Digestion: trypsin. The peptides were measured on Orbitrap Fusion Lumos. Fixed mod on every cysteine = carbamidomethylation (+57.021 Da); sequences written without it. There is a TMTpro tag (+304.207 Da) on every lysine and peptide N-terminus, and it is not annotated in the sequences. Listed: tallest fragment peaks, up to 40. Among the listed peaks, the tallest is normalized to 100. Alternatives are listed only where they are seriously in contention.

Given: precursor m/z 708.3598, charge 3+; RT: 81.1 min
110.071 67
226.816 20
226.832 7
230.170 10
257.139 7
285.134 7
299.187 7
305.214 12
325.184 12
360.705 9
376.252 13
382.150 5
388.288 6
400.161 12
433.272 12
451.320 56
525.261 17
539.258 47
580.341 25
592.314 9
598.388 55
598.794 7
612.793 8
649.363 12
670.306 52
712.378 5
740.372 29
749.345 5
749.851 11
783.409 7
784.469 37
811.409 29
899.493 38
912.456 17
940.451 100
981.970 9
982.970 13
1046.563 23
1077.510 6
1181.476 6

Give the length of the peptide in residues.
Peptide length = 12 residues.

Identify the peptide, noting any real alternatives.
AGFCAEHFDWFK
Estimated confidence: 99%

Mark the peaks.
- y_1, 451.320
- y_2, 598.388
- y_3, 784.469
- y_4, 899.493
- y_5, 1046.563
- y_6++, 592.314
- b_1, 376.252
- b_2, 433.272
- b_3, 580.341
- b_4, 740.372
- b_5, 811.409
- b_6, 940.451
- b_7, 1077.510
- b_7++, 539.258
- b_8++, 612.793
- b_9++, 670.306
- a_4, 712.378
- a_5, 783.409
- a_6, 912.456
- internal HF-CO, 257.139
- internal HF, 285.134
- internal HFD, 400.161
- H immonium, 110.071
- intact tag, 305.214

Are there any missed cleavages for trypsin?
No site was missed.

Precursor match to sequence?
The calculated m/z comes out at 708.3603, for an error of -0.7 ppm.

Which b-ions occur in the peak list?
b1, b2, b3, b4, b5, b6, b7, b8 and b9.